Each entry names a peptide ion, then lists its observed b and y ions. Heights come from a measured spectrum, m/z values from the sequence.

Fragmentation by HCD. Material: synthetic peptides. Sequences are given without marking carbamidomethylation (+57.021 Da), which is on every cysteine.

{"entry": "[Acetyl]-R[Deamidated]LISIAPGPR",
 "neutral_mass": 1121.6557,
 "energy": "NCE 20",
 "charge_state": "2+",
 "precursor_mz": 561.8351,
 "data": {"200.103": [85, "b1"], "313.187": [68, "b2"], "329.193": [2, "y3"], "405.745": [6, "y8^2+"], "426.246": [44, "y4"], "462.287": [11, "y9^2+"], "497.283": [42, "y5"], "513.303": [7, "b4"], "610.367": [22, "y6"], "626.387": [3, "b5"], "697.399": [100, "y7"], "810.483": [62, "y8"], "923.567": [83, "y9"]}}

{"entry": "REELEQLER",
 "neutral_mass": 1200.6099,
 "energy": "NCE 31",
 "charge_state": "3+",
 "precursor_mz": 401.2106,
 "data": {"175.119": [32, "y1"], "209.126": [1, "y3^2+"], "286.151": [21, "b2"], "304.162": [27, "y2"], "415.194": [100, "b3"], "417.246": [44, "y3"], "528.278": [78, "b4"], "545.304": [39, "y4"], "657.320": [29, "b5"], "674.347": [13, "y5"], "785.379": [6, "b6"]}}

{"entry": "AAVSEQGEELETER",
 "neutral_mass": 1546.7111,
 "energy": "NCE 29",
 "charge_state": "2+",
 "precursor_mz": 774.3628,
 "data": {"143.081": [9, "b2"], "242.150": [12, "b3"], "329.182": [13, "b4"], "405.209": [14, "y3"], "534.252": [10, "y4"], "545.754": [7, "y9^2+"], "647.336": [12, "y5"], "653.792": [9, "y11^2+"], "776.378": [31, "y6"], "905.421": [25, "y7"], "962.443": [100, "y8"], "1090.501": [75, "y9"], "1219.544": [28, "y10"], "1306.576": [77, "y11"]}}

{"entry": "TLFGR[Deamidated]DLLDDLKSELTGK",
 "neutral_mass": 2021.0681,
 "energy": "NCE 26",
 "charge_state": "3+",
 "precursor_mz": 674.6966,
 "data": {"147.113": [2, "y1"], "204.134": [2, "y2"], "215.139": [43, "b2"], "305.182": [2, "y3"], "362.207": [5, "b3"], "418.266": [1, "y4"], "419.229": [2, "b4"], "438.263": [6, "y8^2+"], "495.777": [2, "y9^2+"], "553.290": [2, "y10^2+"], "609.832": [5, "y11^2+"], "634.341": [5, "y6"], "666.374": [5, "y12^2+"], "723.888": [16, "y13^2+"], "762.436": [1, "y7"], "802.430": [6, "y14^2+"], "830.941": [36, "y15^2+"], "875.520": [3, "y8"], "904.475": [100, "y16^2+"], "990.547": [3, "y9"], "1105.573": [4, "y10"], "1218.658": [3, "y11"], "1446.769": [2, "y13"]}}

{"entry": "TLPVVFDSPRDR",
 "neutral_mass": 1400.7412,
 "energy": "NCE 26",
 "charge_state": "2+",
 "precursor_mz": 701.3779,
 "data": {"175.119": [16, "y1"], "215.139": [5, "b2"], "290.146": [2, "y2"], "312.192": [2, "b3"], "411.260": [6, "b4"], "496.251": [3, "y8^2+"], "510.329": [6, "b5"], "543.300": [2, "y4"], "594.312": [100, "y10^2+"], "630.332": [50, "y5"], "650.854": [3, "y11^2+"], "745.359": [3, "y6"], "772.424": [18, "b7"], "892.427": [6, "y7"], "991.496": [3, "y8"], "1187.617": [5, "y10"], "1227.637": [12, "b11"]}}

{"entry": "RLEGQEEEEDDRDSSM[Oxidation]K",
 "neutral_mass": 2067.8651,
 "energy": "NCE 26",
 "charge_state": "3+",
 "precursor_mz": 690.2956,
 "data": {"147.113": [22, "y1"], "294.148": [4, "y2"], "370.174": [50, "y6^2+"], "399.235": [13, "b3"], "427.687": [83, "y7^2+"], "468.212": [48, "y4"], "485.201": [13, "y8^2+"], "549.722": [20, "y9^2+"], "584.315": [10, "b5"], "614.243": [27, "y10^2+"], "678.765": [27, "y11^2+"], "713.358": [22, "b6"], "743.824": [5, "b12^2+"], "801.337": [100, "b13^2+"], "835.826": [20, "y14^2+"], "842.400": [14, "b7"], "844.853": [13, "b14^2+"], "888.369": [23, "b15^2+"], "956.889": [4, "y16^2+"], "961.887": [66, "b16^2+"], "1100.485": [4, "b9"], "1215.512": [29, "b10"], "1330.539": [12, "b11"]}}

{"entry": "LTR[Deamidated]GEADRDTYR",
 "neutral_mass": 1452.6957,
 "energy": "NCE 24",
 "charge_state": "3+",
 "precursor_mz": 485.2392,
 "data": {"215.139": [24, "b2"], "355.683": [4, "y5^2+"], "372.224": [2, "b3"], "439.230": [3, "y3"], "448.715": [7, "y7^2+"], "513.236": [4, "y8^2+"], "541.747": [100, "y9^2+"], "620.289": [65, "y10^2+"], "640.299": [1, "b11^2+"], "670.813": [41, "y11^2+"]}}

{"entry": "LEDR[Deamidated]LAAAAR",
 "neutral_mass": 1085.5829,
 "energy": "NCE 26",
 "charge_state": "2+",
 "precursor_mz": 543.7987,
 "data": {"175.119": [6, "y1"], "243.134": [57, "b2"], "246.156": [13, "y2"], "317.193": [22, "y3"], "358.161": [18, "b3"], "365.222": [1, "y7^2+"], "388.230": [46, "y4"], "422.735": [11, "y8^2+"], "456.743": [3, "b9^2+"], "459.267": [100, "y5"], "487.257": [3, "y9^2+"], "515.246": [11, "b4"], "572.352": [90, "y6"], "628.330": [4, "b5"], "699.367": [1, "b6"], "729.437": [10, "y7"], "844.464": [51, "y8"], "973.506": [6, "y9"]}}

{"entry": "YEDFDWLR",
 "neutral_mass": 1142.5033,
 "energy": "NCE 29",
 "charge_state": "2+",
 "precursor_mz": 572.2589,
 "data": {"175.119": [9, "y1"], "288.203": [4, "y2"], "293.113": [27, "b2"], "408.140": [9, "b3"], "474.282": [16, "y3"], "589.309": [15, "y4"], "736.378": [23, "y5"], "851.405": [100, "y6"], "980.447": [34, "y7"]}}

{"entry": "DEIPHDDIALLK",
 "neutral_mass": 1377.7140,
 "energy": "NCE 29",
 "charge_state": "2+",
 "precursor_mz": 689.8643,
 "data": {"147.113": [5, "y1"], "245.077": [35, "b2"], "260.197": [6, "y2"], "358.161": [5, "b3"], "462.761": [15, "y8^2+"], "511.287": [100, "y9^2+"], "557.402": [1, "y5"], "567.830": [7, "y10^2+"], "632.351": [2, "y11^2+"], "672.429": [1, "y6"], "787.456": [10, "y7"], "822.326": [1, "b7"], "924.515": [7, "y8"], "935.411": [1, "b8"], "1006.448": [7, "b9"], "1021.568": [49, "y9"], "1119.532": [8, "b10"], "1232.616": [2, "b11"]}}